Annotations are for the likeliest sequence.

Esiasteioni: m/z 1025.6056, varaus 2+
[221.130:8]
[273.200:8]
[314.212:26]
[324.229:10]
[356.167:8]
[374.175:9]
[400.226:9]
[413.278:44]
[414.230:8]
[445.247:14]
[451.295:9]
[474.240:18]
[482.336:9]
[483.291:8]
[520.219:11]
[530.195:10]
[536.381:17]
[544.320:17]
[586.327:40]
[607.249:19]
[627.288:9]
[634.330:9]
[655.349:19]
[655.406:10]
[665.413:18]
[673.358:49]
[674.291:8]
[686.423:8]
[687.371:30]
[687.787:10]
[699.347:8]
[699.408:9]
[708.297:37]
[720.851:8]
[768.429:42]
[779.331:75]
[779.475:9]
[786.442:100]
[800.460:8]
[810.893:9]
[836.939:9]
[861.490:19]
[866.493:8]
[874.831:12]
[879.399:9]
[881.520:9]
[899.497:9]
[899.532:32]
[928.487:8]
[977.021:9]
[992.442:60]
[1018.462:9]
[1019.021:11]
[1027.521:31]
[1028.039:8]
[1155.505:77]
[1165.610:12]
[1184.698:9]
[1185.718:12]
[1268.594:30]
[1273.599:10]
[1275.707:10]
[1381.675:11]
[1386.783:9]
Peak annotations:
324.229  b3
536.381  b5
544.320  y9++
665.413  b6
779.475  b7
861.490  y7
866.493  b8
1184.698  y10
Sequence: LPILVENSPLISIQC(+57.02)LLK, 0.90
Chemical formula: C94H164N22O26S | Theoretical neutral mass: 2049.1908 Da | Precursor mass error: +2.9 ppm | Share of listed intensity explained: 9% | Bonds covered: 7 of 17 | Measured neutral mass: 2049.197 Da | Residues whose order the peaks leave open: L1-I3, L4-V5, S12-K18

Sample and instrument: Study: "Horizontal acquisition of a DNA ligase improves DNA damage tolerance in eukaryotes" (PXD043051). The specimen is from Adineta vaga. Proteins were subjected to digestion with trypsin. Spectrometer: timsTOF Pro.